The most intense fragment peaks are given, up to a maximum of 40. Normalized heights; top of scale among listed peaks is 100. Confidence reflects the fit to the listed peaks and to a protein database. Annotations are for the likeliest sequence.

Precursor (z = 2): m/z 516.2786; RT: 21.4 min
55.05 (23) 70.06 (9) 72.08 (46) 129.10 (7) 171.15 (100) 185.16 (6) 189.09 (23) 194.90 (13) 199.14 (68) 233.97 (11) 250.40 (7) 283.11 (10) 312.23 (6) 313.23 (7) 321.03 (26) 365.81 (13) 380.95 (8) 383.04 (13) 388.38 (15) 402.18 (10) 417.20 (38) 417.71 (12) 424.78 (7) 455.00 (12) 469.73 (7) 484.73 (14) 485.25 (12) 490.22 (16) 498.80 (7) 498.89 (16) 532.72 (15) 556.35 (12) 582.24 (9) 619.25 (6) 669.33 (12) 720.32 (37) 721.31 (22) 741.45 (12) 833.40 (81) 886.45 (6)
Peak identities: 490.22 y4, 720.32 y6 +TE, 833.40 y7 +I, 417.20 y7++, 199.14 b2 +VV, 312.23 b3 +I, 171.15 a2, 72.08 imm V
Best hit: VVITEEGER
ID confidence: 70%
Not ruled out: none in contention

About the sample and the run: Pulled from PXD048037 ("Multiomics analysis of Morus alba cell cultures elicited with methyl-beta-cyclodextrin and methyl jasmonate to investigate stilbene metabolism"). Sample origin: Morus alba. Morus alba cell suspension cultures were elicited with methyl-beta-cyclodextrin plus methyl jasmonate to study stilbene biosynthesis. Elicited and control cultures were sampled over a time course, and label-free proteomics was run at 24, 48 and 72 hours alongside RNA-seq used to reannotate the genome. Recorded for this sample: material: suspension culture cells; extract: total protein, phenol extraction, tryptic digest; treatment: control (unelicited); time: 72 h. Proteins were subjected to digestion with trypsin. MS/MS on 6550 iFunnel Q-TOF LC/MS, fragmentation by CID.